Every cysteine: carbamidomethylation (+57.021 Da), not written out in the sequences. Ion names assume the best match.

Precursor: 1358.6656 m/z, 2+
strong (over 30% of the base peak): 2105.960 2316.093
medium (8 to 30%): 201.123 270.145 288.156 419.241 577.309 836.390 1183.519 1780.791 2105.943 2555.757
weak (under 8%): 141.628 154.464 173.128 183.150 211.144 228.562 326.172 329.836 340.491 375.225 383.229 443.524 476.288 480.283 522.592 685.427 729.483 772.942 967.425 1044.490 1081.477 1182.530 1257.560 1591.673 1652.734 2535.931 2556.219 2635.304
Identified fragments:
| m/z | ion |
|---|---|
| 173.128 | a2 |
| 183.150 | internal LP-CO |
| 201.123 | b2 |
| 211.144 | internal LP |
| 270.145 | b3-H2O |
| 288.156 | b3 |
| 326.172 | internal LPD |
| 383.229 | b4-H2O |
| 419.241 | y3 |
| 480.283 | b5-H2O |
| 577.309 | y5 |
| 836.390 | y8 |
| 967.425 | y9 |
| 1081.477 | y10 |
| 1182.530 | y11 |
| 1652.734 | y15 |
| 1780.791 | y17 |
| 2105.960 | y20 |
| 2316.093 | y22 |
Peptide call: TVSLPLPDLGANNLETNMGSDASPFR
ID confidence: very likely, 90%
Mods: none
Elemental formula: C116H186N32O41S
Calculated mass: 2715.3174 Da
Precursor mass error: -0.3 ppm
Matched intensity: 81%
Source protein: tRNA (adenine(58)-N(1))-methyltransferase catalytic subunit TRMT61A (Trmt61a, Q80XC2)
Position in protein: 242-267
Species: Mus musculus

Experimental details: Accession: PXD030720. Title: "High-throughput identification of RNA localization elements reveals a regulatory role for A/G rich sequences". The sample was prepared from Mus musculus. Proteins were cut into peptides with trypsin. Instrument of acquisition: Q Exactive HF. Peaks come from MaxQuant's processed lists, in which most multiply charged fragments are given as 1+.